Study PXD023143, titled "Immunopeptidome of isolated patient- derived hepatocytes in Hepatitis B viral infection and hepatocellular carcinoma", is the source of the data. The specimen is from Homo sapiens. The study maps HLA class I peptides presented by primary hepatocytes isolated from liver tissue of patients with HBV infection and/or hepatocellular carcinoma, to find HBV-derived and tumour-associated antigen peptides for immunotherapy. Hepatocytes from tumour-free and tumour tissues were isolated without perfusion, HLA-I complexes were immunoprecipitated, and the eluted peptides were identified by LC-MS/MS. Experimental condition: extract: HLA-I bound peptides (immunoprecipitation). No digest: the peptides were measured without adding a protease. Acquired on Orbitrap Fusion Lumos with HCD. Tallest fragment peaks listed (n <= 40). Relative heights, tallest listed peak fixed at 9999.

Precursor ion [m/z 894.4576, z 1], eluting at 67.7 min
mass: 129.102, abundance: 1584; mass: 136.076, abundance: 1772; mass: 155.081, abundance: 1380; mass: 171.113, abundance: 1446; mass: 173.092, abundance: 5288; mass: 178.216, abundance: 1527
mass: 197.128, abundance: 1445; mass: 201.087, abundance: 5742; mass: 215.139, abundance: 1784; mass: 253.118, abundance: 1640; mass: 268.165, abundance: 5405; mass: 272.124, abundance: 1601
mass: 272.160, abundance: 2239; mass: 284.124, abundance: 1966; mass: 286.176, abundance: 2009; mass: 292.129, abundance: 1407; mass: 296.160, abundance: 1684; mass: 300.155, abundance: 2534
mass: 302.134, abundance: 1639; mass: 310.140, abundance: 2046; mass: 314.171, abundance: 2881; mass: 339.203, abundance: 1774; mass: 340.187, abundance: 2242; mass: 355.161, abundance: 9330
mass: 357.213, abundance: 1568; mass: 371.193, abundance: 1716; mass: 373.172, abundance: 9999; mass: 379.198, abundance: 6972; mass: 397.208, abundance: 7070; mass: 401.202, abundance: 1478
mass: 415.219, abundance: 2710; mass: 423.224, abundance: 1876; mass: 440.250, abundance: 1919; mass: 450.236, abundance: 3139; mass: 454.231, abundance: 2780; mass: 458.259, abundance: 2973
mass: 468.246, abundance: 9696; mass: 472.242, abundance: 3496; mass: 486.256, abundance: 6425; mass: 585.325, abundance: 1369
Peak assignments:
ion	m/z
b(5)-H2O	468.246
b(4)-H2O	397.208
b(5)	486.256
b(2)	201.087
a(2)	173.092
a(5)	458.259
b(3)	314.171
b(4)	415.219
TAV internal	272.160
y(3)	310.140
a(3)	286.176
y(2)	253.118
AITA internal	357.213
y(3)-H2O	292.129
b(6)	585.325
Call: EAITAVGSF
P(correct): 0.99
PTMs: none
Formula: C40H63N9O14
Intensity explained: 43%
Source protein: Anaphase-promoting complex subunit 4 (ANAPC4, Q9UJX5)
Protein positions: 388-396
Species: Homo sapiens
Neutral mass: 893.450 Da
Stretches of unproven order: E1-A2, S8-F9